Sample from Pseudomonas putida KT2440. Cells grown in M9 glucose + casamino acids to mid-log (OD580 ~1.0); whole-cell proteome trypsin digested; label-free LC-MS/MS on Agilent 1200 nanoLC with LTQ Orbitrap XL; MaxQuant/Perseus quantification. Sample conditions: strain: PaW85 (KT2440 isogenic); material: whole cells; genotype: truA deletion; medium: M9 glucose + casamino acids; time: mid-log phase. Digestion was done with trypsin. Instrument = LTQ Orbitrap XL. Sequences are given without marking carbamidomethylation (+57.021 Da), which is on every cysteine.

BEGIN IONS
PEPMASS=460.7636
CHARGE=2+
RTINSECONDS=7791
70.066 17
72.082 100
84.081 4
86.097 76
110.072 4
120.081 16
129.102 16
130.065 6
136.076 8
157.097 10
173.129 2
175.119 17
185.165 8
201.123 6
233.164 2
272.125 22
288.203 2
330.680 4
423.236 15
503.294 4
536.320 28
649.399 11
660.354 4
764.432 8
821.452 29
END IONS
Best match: VGDILFTR (confidence 99%)
PTMs: none
Elemental formula: C42H69N11O12
Calculated monoisotopic mass: 919.5127 Da
Mass error: -0.1 ppm
Bonds covered: 6 of 7
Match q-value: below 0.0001
Protein's organism: Pseudomonas putida
Precursor neutral mass: 919.513 Da
Order not shown by the fragments: F6-T7
Explained peaks:
| m/z | ion |
|---|---|
| 175.119 | y1 |
| 423.236 | y3 |
| 536.320 | y4 |
| 649.399 | y5 |
| 764.432 | y6 |
| 821.452 | y7 |
| 157.097 | b2 |
| 272.125 | b3 |
| 129.102 | a2 |
| 72.082 | Imm-V |
| 86.097 | Imm-L/I |
| 120.081 | Imm-F |